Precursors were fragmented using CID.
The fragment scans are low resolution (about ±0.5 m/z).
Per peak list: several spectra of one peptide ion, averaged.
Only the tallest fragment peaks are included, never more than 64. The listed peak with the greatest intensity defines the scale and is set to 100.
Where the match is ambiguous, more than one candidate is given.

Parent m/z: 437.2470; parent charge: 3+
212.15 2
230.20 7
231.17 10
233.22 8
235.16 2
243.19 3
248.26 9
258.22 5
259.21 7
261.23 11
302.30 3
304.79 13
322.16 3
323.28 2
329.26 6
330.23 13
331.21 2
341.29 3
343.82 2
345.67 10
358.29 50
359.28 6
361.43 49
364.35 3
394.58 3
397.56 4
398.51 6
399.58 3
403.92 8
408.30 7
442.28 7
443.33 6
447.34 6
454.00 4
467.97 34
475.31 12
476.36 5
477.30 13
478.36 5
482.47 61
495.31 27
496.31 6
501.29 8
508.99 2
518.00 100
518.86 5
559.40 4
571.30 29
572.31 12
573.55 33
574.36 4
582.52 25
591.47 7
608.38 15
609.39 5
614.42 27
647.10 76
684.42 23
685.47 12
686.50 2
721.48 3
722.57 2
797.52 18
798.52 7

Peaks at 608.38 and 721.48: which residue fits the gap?
The match is leucine or isoleucine (L/I): gap 113.10, residue mass 113.08.

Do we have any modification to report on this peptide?
No modification to report.

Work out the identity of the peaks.
261.23 [y2] | 358.29 [y3] | 495.31 [y4] | 608.38 [y5] | 304.79 [y5 2+] | 721.48 [y6] | 361.43 [y6 2+] | 482.47 [y8 2+] | 518.00 [y9 2+] | 345.67 [y9 3+] | 258.22 [b2-H2O] | 330.23 [b3-NH3] | 442.28 [b4-H2O] | 571.30 [b5-H2O] | 684.42 [b6-H2O] | 797.52 [b7-H2O] | 467.97 [b8-H2O 2+] | 573.55 [b10-H2O 2+] | 248.26 [a2 or y4 2+] | 582.52 [b10 2+ or y10-H2O 2+] | 359.28 [y3 iso1] | 496.31 [y4 iso1] | 572.31 [b5-H2O iso1] | 609.39 [y5 iso1] | 685.47 [b6-H2O iso1] | 798.52 [b7-H2O iso1]

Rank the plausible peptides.
1. QFALEILHPNK: near certain, 99%

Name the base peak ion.
m/z 518.00 is y9 2+: the last 9 residues (ALEILHPNK), charge 2+.

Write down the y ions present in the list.
y2, y3, y4, y5, y6, y8 and y9.